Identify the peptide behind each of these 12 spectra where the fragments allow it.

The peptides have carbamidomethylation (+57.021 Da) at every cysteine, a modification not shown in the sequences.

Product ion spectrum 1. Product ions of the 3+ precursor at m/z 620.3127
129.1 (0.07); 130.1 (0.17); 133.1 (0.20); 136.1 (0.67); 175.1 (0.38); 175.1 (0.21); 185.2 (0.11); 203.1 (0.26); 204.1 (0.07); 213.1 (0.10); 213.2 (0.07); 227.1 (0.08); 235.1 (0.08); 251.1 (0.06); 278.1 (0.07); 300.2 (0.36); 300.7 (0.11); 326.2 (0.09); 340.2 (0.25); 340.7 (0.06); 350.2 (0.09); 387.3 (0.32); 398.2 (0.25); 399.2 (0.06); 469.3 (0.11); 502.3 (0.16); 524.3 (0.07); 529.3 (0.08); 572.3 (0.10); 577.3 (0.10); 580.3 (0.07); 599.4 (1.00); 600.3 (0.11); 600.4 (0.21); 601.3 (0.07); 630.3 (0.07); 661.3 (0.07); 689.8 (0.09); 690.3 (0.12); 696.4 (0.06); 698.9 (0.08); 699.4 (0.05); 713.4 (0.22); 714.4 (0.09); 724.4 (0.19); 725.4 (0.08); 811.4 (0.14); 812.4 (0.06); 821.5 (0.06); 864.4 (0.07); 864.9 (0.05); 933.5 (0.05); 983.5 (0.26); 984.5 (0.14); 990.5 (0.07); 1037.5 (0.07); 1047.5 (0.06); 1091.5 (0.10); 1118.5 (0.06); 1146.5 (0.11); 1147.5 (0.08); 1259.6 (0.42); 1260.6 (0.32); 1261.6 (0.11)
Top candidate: no confident match

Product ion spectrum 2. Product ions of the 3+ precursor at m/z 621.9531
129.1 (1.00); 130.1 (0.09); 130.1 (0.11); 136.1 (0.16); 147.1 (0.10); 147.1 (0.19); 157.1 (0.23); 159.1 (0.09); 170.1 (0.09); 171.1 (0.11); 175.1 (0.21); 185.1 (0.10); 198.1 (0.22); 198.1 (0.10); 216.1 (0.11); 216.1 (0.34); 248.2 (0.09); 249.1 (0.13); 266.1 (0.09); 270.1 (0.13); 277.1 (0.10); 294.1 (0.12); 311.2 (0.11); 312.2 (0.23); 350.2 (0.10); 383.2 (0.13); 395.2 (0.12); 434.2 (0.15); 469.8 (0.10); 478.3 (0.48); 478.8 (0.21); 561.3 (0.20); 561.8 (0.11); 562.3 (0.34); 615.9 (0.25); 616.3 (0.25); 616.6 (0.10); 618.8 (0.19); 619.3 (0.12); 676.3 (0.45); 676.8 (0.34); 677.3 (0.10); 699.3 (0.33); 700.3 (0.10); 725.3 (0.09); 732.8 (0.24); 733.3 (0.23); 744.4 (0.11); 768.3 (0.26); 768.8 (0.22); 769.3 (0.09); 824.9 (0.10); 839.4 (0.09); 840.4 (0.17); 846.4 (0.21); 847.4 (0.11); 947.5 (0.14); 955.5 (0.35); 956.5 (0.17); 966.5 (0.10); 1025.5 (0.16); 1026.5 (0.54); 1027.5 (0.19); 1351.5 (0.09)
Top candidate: (+42.01)-RLAELDS(+79.97)STRNVT(+79.97)AK at M+1
ID confidence: 35%
Not ruled out: (+42.01)-RLAELDSST(+79.97)RNVT(+79.97)AK at M+1 (confidence 20%); (+42.01)-RLAELDS(+79.97)S(+79.97)TRNVTAK at M+1 (confidence 15%); (+42.01)-RLAELDSS(+79.97)TRNVT(+79.97)AK at M+1 (confidence 15%)
Localization is not certain.
Assigned peaks (top candidate): [(147.1, "y1"), (768.3, "y6"), (478.8, "y8²⁺"), (562.3, "y9²⁺"), (1351.5, "y11"), (676.3, "y11²⁺"), (312.2, "b2"), (383.2, "b3"), (732.8, "b12²⁺"), (129.1, "y1-H2O"), (1025.5, "y9-H3PO4"), (294.1, "b2-H2O"), (171.1, "a1"), (615.9, "prec-H2O³⁺")]

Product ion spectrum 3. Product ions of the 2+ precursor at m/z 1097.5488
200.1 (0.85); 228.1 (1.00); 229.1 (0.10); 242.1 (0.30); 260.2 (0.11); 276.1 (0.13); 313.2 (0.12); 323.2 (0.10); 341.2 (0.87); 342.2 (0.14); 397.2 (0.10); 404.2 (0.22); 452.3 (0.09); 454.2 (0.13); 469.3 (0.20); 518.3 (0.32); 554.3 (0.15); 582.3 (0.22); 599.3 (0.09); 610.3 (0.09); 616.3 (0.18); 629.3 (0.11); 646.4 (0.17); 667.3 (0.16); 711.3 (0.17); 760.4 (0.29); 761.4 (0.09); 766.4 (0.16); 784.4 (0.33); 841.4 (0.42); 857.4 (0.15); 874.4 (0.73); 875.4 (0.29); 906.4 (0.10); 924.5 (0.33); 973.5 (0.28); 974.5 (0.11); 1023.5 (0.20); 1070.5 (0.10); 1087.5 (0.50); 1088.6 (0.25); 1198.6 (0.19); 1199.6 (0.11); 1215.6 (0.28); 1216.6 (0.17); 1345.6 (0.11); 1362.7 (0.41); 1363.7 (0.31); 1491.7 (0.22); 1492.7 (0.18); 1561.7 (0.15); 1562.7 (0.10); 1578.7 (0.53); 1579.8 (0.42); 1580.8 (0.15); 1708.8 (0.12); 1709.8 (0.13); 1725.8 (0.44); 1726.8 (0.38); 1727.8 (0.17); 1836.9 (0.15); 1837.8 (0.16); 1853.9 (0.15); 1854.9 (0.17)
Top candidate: (+42.01)-QGLLGACRLSSPES(+79.97)EVKIK
ID confidence: 60%
Not ruled out: (+42.01)-QGLLGACRLSS(+79.97)PESEVKIK (confidence 15%); (+42.01)-QGLLGACRLS(+79.97)SPESEVKIK (confidence 10%)
Localization is not certain.
Protein match: BAH and coiled-coil domain-containing protein 1 (BAHCC1, Q9P281)
Assigned peaks (top candidate): [(260.2, "y2"), (616.3, "y5"), (1853.9, "y16"), (228.1, "b2"), (341.2, "b3"), (454.2, "b4"), (582.3, "b6"), (1578.7, "b14"), (242.1, "y2-H2O"), (469.3, "y4-H2O"), (599.3, "y5-NH3"), (766.4, "y6-NH3"), (1198.6, "y11-H3PO4"), (323.2, "b3-H2O"), (1561.7, "b14-NH3"), (1708.8, "b16-H3PO4"), (200.1, "a2"), (313.2, "a3"), (554.3, "a6"), (1836.9, "b17-H3PO4 or y16-NH3"), (1199.6, "y11-H3PO4 13C"), (1562.7, "b14-NH3 13C"), (1579.8, "b14 13C"), (1709.8, "b16-H3PO4 13C"), (1854.9, "y16 13C")]

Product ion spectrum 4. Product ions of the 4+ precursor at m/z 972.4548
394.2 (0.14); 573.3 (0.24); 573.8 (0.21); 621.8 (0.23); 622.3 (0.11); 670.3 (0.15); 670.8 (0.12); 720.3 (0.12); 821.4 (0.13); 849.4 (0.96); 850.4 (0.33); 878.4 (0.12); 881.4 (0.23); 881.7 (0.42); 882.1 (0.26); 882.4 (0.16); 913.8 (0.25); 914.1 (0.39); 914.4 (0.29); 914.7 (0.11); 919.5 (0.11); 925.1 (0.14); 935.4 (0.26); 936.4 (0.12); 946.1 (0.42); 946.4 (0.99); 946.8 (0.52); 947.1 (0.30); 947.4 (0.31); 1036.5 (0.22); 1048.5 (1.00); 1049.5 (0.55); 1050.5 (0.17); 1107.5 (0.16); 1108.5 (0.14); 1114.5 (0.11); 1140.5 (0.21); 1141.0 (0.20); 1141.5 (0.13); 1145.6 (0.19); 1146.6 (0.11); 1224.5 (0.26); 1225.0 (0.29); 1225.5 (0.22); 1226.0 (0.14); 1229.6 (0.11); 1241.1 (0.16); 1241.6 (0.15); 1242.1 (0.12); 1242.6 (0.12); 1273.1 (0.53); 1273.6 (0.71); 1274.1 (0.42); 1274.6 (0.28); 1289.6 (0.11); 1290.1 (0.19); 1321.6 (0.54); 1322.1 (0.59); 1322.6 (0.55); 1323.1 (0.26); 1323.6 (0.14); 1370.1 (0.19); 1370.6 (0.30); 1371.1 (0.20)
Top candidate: no peptide assigned

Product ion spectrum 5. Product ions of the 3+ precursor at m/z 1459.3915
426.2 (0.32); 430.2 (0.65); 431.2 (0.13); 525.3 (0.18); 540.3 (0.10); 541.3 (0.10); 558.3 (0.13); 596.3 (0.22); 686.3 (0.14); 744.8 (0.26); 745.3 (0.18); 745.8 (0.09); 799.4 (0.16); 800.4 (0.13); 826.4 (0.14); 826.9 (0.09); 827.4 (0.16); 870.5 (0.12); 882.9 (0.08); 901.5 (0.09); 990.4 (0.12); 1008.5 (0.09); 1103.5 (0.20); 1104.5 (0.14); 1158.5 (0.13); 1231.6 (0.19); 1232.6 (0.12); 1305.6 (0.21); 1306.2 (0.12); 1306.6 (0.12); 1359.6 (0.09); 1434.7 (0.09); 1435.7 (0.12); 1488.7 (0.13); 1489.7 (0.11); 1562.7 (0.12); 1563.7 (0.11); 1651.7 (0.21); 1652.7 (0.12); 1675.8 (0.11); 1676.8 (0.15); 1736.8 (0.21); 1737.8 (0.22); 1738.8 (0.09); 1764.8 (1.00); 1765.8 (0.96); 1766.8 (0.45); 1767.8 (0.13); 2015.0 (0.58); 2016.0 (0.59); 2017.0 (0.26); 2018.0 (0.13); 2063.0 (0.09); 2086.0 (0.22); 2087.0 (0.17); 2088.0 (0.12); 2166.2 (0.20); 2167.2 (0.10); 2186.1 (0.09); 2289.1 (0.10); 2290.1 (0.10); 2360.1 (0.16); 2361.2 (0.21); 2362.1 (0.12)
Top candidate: no confident match

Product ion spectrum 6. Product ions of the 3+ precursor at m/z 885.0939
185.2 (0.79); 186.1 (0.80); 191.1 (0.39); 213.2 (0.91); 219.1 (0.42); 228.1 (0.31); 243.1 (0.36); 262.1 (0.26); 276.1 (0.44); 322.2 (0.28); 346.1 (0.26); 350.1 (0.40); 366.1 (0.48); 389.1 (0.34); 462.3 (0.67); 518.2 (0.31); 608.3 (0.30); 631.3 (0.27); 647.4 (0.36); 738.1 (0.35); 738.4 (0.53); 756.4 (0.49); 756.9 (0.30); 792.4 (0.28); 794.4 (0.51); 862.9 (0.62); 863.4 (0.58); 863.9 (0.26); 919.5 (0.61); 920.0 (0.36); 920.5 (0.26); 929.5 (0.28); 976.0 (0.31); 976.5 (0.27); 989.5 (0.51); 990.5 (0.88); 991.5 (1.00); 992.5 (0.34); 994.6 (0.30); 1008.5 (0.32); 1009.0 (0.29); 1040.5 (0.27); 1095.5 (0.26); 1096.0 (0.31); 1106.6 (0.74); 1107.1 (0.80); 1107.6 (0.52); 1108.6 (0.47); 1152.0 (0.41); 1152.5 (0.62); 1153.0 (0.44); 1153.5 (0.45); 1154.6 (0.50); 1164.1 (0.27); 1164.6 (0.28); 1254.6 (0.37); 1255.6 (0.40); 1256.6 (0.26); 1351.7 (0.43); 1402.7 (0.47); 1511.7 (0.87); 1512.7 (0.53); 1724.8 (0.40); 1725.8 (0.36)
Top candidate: no peptide assigned

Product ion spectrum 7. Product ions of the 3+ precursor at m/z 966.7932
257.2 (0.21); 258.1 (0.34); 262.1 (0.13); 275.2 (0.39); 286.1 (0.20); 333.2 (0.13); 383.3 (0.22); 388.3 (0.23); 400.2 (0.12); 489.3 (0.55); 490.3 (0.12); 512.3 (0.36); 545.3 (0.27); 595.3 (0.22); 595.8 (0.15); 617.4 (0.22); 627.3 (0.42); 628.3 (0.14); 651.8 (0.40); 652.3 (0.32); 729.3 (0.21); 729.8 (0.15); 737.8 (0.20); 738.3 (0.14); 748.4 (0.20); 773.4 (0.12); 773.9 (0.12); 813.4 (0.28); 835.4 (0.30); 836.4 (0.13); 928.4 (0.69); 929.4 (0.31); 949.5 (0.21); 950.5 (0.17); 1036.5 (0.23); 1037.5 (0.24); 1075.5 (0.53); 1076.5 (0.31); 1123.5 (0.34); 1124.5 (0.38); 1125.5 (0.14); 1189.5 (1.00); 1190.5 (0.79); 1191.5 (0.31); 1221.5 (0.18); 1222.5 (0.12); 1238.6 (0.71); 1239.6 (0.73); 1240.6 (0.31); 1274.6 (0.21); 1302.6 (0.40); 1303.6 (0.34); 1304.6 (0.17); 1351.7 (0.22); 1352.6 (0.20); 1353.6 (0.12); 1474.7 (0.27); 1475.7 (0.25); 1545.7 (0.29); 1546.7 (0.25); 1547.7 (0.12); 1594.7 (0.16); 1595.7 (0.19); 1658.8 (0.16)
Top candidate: not identified

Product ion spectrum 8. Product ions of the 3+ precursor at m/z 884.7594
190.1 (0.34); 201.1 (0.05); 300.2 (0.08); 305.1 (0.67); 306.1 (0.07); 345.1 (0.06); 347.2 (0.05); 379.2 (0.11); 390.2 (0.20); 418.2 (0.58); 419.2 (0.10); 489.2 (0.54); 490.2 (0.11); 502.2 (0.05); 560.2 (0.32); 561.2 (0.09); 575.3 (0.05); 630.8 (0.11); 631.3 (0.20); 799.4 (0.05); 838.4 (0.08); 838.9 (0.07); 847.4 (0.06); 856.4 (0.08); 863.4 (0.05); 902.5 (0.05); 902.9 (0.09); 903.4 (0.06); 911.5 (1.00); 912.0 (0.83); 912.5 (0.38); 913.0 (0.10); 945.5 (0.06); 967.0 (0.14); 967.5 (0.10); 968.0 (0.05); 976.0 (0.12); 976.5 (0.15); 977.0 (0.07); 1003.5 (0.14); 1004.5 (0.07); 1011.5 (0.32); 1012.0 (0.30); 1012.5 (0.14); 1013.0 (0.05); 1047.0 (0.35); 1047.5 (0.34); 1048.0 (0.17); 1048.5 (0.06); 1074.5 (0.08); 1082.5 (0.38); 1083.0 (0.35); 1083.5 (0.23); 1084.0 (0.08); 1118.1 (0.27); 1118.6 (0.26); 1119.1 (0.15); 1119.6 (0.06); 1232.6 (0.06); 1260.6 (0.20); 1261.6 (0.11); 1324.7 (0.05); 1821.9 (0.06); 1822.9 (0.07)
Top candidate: none found

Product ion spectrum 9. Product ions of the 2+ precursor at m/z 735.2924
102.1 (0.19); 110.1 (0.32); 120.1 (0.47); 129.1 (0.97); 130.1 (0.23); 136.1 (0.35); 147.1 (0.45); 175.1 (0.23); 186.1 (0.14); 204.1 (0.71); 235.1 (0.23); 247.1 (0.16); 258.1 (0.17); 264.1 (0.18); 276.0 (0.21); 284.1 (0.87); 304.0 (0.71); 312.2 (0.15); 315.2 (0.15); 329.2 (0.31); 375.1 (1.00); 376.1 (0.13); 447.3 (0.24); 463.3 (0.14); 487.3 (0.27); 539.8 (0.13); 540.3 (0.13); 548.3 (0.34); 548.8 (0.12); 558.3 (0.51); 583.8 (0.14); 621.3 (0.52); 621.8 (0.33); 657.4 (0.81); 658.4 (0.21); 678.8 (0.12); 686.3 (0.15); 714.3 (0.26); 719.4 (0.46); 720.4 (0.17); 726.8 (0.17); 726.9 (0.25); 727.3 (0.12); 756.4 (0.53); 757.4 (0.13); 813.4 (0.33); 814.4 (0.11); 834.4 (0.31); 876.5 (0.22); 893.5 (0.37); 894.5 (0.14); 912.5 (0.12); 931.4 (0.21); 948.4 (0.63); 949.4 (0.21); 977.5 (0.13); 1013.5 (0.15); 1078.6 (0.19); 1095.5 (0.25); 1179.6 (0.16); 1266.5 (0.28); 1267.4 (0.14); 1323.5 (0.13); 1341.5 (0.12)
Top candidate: (+42.01)-ATCFAYGQT(+79.97)GSGK
ID confidence: 80%
Not ruled out: (+42.01)-ATCFAYGQTGS(+79.97)GK (confidence 10%); (+42.01)-ATCFAY(+79.97)GQTGSGK (confidence 5%)
Localization is not certain.
Assigned peaks (top candidate): [(147.1, "y1"), (204.1, "y2"), (657.4, "y6"), (329.2, "y6²⁺"), (714.3, "y7"), (948.4, "y9"), (1095.5, "y10"), (548.3, "y10²⁺"), (678.8, "y12²⁺"), (375.1, "b3"), (756.4, "b6"), (813.4, "b7"), (1179.6, "b10"), (1266.5, "b11"), (1323.5, "b12"), (129.1, "y1-H2O"), (186.1, "y2-H2O"), (931.4, "y9-NH3"), (1078.6, "y10-NH3"), (686.3, "prec-H3PO4²⁺"), (120.1, "imm(F)"), (136.1, "imm(Y)"), (376.1, "b3 13C"), (658.4, "y6 13C"), (757.4, "b6 13C"), (814.4, "b7 13C"), (949.4, "y9 13C"), (1267.4, "b11 13C")]

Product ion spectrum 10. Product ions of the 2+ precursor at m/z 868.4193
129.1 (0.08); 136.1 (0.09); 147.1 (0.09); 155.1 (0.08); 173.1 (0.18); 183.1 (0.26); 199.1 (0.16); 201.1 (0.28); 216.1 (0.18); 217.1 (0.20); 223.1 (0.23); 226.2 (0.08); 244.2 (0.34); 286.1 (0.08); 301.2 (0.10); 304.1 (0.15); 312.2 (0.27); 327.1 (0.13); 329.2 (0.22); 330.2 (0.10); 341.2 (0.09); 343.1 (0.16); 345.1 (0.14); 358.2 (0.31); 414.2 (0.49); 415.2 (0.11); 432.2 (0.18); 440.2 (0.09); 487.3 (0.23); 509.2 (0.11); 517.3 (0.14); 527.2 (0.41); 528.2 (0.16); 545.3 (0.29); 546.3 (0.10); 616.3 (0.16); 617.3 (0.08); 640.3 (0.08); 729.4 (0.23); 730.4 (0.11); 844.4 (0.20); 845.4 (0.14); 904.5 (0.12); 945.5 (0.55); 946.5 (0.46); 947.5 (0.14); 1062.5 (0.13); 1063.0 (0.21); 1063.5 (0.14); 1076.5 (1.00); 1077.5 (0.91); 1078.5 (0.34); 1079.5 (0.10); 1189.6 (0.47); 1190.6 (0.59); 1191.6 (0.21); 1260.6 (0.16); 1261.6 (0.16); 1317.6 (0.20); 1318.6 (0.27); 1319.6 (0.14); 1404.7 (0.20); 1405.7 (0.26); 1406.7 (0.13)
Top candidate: unknown

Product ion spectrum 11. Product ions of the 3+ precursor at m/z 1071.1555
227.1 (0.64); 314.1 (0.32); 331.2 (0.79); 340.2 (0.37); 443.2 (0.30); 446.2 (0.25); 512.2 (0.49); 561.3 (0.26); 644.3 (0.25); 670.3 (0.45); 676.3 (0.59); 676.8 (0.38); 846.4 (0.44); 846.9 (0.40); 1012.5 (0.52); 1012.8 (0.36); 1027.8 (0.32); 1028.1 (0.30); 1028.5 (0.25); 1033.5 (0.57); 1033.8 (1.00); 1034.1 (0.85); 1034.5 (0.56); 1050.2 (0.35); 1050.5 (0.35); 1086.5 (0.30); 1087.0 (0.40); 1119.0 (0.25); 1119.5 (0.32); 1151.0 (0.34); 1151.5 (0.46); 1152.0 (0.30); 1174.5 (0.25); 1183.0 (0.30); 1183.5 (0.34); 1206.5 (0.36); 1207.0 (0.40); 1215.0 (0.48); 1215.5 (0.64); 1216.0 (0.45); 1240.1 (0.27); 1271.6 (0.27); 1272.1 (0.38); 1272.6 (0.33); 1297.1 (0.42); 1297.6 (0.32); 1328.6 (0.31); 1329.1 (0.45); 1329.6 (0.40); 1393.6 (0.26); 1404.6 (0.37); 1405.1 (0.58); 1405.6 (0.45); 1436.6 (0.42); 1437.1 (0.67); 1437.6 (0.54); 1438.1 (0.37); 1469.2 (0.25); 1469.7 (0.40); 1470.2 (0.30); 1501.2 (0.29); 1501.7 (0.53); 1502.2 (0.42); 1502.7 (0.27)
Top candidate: no peptide assigned

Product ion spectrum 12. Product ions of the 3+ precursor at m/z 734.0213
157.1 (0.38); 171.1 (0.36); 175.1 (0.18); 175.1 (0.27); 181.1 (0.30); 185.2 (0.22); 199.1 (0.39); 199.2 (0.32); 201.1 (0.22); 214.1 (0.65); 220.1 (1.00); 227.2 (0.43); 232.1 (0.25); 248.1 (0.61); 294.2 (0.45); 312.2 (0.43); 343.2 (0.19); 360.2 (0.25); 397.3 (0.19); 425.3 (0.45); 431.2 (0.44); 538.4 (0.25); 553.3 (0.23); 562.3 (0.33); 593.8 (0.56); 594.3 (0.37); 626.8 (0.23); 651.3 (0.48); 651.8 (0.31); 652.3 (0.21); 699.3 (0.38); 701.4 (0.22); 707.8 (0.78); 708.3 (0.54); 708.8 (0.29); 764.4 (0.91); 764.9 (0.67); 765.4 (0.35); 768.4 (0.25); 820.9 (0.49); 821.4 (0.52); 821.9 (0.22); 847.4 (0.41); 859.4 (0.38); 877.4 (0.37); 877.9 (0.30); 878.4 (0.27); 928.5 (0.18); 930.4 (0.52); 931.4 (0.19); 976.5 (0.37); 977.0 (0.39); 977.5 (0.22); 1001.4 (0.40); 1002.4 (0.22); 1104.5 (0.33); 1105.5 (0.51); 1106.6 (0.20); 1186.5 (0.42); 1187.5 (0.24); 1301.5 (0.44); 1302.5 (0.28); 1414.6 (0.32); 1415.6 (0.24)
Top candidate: VPNNIPPDIVKLDLS(+79.97)Y(+79.97)NK at M+1
ID confidence: 55%
Not ruled out: RHGY(+79.97)AYTRLDGQTPISQR at M+1 (confidence 5%)
Another sequence also explains some of the peaks.
Assigned peaks (top candidate): [(425.3, "b4"), (538.4, "b5"), (847.4, "b8"), (594.3, "b11²⁺"), (651.3, "b12²⁺"), (708.3, "b13²⁺"), (764.9, "b14²⁺"), (397.3, "a4"), (701.4, "prec-H3PO4³⁺")]

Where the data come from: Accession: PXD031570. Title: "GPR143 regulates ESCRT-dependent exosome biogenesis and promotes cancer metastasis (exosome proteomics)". Derived from Homo sapiens. The study asks how the receptor GPR143 affects ESCRT-dependent exosome biogenesis and the protein cargo of exosomes in cancer cells. Exosomes purified from MCF7 breast cancer cells expressing a control shRNA or a GPR143 shRNA were compared by proteomics. Each exosome sample appears to have been run as six gel slices, in three replicates per group. Which instrument? Q Exactive. The fragment scans are low resolution (about ±0.5 m/z).